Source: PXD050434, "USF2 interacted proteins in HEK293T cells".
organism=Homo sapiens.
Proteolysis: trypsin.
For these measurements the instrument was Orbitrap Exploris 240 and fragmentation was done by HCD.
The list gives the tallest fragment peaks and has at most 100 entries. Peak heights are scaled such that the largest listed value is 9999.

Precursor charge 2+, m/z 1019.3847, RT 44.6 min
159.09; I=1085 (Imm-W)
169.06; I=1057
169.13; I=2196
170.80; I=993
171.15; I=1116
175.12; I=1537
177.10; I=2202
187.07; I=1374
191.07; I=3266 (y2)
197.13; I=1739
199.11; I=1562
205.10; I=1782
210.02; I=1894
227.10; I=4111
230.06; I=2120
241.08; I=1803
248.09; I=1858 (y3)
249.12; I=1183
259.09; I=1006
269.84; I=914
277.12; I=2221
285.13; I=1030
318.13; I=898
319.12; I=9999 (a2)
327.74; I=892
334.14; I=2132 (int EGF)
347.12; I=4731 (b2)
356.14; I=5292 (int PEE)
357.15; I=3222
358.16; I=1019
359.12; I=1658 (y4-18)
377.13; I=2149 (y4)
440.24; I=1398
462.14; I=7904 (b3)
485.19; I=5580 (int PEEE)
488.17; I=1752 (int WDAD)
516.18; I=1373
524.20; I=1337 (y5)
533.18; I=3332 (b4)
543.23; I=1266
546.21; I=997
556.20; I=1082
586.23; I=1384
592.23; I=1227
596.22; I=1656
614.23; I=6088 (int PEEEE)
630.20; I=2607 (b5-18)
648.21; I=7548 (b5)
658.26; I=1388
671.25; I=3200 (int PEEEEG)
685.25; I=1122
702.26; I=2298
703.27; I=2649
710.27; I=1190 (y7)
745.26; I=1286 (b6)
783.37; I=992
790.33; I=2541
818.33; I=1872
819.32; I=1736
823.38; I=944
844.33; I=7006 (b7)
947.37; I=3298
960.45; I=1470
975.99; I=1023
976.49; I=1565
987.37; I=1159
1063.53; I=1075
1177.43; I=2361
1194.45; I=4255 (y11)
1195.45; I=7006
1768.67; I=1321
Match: C(+57.02)WDADPVPEEEEGFEGGD
Chance of being right: 0.99
Modifications: carbamidomethylation on C1
Elemental formula: C86H116N20O36S
Explained intensity: 50%
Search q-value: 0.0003
Organism: Homo sapiens
Neutral mass: 2036.755 Da
Peptide ends: one end was not made by the enzyme
Order not shown by the fragments: C1-W2, P8-E11, E12-G13, G17-D18